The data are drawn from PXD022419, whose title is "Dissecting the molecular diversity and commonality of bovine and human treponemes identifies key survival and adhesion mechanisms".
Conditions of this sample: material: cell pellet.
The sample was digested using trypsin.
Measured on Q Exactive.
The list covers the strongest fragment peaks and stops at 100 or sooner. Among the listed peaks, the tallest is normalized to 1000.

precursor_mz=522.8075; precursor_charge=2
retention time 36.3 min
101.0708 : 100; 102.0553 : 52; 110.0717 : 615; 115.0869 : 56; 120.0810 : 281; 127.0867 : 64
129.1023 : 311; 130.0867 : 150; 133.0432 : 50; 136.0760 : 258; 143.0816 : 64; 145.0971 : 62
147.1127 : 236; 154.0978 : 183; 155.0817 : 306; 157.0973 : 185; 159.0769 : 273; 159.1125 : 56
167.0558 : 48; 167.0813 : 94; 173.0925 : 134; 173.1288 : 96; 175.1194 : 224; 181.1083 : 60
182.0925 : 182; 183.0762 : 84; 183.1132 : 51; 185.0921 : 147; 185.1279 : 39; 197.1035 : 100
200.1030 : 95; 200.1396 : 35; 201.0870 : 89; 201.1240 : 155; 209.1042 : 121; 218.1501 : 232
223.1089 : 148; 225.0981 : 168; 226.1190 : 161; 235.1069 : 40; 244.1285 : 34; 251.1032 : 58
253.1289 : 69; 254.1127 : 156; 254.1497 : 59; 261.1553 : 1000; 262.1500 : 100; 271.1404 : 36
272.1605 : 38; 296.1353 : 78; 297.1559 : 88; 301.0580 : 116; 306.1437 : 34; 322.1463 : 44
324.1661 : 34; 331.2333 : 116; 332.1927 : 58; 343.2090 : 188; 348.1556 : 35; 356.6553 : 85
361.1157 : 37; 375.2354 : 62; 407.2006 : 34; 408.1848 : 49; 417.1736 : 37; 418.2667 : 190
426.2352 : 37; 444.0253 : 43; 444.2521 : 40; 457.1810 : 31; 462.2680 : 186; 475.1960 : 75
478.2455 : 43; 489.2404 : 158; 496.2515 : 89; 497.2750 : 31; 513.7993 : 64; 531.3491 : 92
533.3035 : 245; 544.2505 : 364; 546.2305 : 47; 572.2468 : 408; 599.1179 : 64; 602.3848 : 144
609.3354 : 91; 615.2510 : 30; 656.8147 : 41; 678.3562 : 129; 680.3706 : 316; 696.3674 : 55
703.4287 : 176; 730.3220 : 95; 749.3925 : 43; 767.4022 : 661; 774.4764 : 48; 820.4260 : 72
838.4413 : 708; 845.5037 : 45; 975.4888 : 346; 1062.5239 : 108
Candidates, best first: {"QAAATALSLAK": 0.99}
PTMs: none; Molecular formula: C45H81N13O15; Explained intensity: 24%; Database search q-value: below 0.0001
Ion assignments: a_1 (101.0708), y_1-H2O (129.1023), y_1-NH3 (130.0867), y_1 (147.1127), b_2-H2O (182.0925), b_2-NH3 (183.0762), b_2 (200.1030), y_2-H2O (200.1396), y_2-NH3 (201.1240), y_2 (218.1501), int. AAT-H2O (226.1190), int. AAT (244.1285), b_3-H2O (253.1289), b_3-NH3 (254.1127), int. ALS-H2O (254.1497), b_3 (271.1404), int. ALS (272.1605), b_4-H2O (324.1661), y_3 (331.2333), y_4 (418.2667), b_6-H2O (496.2515), precursor-H2O(2+) (513.7993), y_5 (531.3491), y_6 (602.3848), b_7-H2O (609.3354), b_8-H2O (696.3674), y_7 (703.4287), y_8 (774.4764), y_9 (845.5037)
Likely interfering peptide: SAPSYSHASFASISR, 3+, precursor 523.26. Ions: b_2 (159.0769), y_1 (175.1194), y_2 (262.1500), y_3 (375.2354), y_4 (462.2680), y_5 (533.3035), y_6 (680.3706), y_7 (767.4022), y_8 (838.4413)